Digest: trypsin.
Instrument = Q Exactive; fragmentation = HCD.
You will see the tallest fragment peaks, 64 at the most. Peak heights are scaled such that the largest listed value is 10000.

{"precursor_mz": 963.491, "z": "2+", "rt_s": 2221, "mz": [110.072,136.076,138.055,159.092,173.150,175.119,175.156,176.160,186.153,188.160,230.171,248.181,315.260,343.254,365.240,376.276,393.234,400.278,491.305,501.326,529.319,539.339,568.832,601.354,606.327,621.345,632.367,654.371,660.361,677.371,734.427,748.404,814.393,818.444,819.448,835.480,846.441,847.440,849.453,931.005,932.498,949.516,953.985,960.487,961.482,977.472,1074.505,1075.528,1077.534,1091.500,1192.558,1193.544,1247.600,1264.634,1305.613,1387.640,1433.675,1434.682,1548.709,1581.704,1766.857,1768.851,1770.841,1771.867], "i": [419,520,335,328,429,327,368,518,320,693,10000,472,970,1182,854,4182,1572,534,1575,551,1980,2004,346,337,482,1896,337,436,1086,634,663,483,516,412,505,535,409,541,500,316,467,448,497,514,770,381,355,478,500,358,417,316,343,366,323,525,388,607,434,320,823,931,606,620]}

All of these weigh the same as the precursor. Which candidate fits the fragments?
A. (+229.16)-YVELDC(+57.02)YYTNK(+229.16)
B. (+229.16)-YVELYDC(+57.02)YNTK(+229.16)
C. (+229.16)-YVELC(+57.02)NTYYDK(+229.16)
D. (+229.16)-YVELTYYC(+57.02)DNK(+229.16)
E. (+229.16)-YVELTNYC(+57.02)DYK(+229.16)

E

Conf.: near certain
Peak identities: 230.171: tag ion | 376.276: y1 | 539.339: y2 | 621.345: b3 | 393.234: b1 | 365.240: a1 | 734.427: b4 | 1434.682: y9 | 835.480: b5 | 1387.640: b9 | 136.076: imm(Y) | 814.393: y4 | 932.498: b6-17 | 949.516: b6 | 654.371: y3 | 1192.558: y7 | 977.472: y5 | 1091.500: y6 | 1305.613: y8